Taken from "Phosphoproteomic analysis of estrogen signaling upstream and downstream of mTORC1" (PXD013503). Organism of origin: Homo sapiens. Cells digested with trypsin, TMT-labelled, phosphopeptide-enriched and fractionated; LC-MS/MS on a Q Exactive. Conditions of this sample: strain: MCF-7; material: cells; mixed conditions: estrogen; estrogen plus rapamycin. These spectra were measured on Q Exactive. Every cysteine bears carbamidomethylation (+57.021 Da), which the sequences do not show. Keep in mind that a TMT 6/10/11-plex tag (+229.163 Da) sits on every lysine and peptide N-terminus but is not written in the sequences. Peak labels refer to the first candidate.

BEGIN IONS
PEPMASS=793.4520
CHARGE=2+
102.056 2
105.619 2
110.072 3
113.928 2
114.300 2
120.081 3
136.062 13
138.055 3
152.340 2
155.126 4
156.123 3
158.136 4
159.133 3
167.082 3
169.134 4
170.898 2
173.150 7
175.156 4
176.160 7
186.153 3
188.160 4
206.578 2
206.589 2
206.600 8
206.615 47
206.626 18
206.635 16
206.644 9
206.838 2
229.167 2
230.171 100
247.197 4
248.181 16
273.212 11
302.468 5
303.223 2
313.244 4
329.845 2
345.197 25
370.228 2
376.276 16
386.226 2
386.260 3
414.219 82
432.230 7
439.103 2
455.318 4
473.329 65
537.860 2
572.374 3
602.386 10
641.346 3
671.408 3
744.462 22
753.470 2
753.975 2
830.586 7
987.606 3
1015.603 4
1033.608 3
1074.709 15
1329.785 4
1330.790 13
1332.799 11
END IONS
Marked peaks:
376.276 y1 +K
473.329 y2 +P
830.586 y3 +K
1074.709 y5 +PF
537.860 y5++
345.197 b1 +D
455.318 y2-H2O
572.374 y6-H3PO4++
414.219 b2-H3PO4
1015.603 b5-H3PO4
744.462 prec-H3PO4++
602.386 PFK internal
120.081 imm F
230.171 intact tag
Proposed peptide: DS[Phospho]PFKPK (confident)
Modifications: phosphorylation on S2; Theoretical neutral mass: 1584.8885 Da; Error: +0.6 ppm; Intensity explained: 55%; Bond coverage: 5 of 6; Source protein: Retinoblastoma-binding protein 5 (RBBP5, Q15291); Residues: 496-502; Protein's organism: Homo sapiens; Neutral mass: 1584.889 Da